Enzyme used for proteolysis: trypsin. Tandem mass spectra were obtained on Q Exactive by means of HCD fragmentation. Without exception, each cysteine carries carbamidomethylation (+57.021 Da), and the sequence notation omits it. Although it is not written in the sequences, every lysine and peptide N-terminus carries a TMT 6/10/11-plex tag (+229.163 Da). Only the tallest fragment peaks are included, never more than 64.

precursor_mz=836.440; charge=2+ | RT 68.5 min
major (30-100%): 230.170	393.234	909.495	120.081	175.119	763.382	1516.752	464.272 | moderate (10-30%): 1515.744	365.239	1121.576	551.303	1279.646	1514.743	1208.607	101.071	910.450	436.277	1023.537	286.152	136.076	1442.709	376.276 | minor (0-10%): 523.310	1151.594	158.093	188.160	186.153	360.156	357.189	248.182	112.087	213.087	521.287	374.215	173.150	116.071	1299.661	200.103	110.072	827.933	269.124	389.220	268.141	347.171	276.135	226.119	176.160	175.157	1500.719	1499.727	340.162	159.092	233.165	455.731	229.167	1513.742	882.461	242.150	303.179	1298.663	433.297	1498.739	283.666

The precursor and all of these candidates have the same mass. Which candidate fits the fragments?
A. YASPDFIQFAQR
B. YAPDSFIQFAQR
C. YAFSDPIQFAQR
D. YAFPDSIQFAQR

A, which is YASPDFIQFAQR. The matched b and y ions number 16 for A, 14 for B, 12 for C and 12 for D.

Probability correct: 0.99
Labelled peaks:
230.170	tag ion
393.234	b1
909.495	y7
120.081	imm F
175.119	y1
763.382	b5
464.272	b2
365.239	a1
1121.576	y9
551.303	b3
1279.646	y11
1208.607	y10
101.071	imm Q
910.450	b6
436.277	a2
1023.537	b7
286.152	y2-NH3
136.076	imm Y
523.310	a3
1151.594	b8
158.093	y1-NH3
360.156	internal PDF
357.189	y3-NH3
112.087	imm R-NH3
213.087	internal PD
521.287	y4
374.215	y3
200.103	internal AQ
827.933	prec-NH3++
389.220	internal FIQ
347.171	internal QFA
276.135	internal QF
882.461	a6
242.150	internal IQ
303.179	y2
1298.663	b9